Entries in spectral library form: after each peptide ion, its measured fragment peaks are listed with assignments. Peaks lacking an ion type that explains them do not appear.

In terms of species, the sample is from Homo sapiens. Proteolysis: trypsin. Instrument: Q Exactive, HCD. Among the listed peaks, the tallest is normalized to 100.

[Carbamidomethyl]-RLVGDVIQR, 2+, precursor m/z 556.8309
938.544 ... 20 "b8"
910.544 ... 8 "a8"
899.529 ... 18 "y8"
810.484 ... 29 "b7"
786.447 ... 30 "y7"
782.487 ... 10 "a7"
697.399 ... 38 "b6"
687.378 ... 13 "y6"
598.330 ... 94 "b5"
548.318 ... 25 "prec-NH3²⁺"
547.828 ... 6 "prec-H2O²⁺"
515.330 ... 85 "y4"
416.262 ... 6 "y3"
303.179 ... 7 "y2"
286.151 ... 24 "y2-NH3"
214.130 ... 9 "b1"
175.119 ... 100 "y1"
158.093 ... 14 "y1-NH3"
112.087 ... 23 "imm. R-NH3"
101.072 ... 21 "imm. Q"
86.098 ... 71 "imm. L/I"
84.046 ... 24 "imm. Q-NH3"
Reliability: high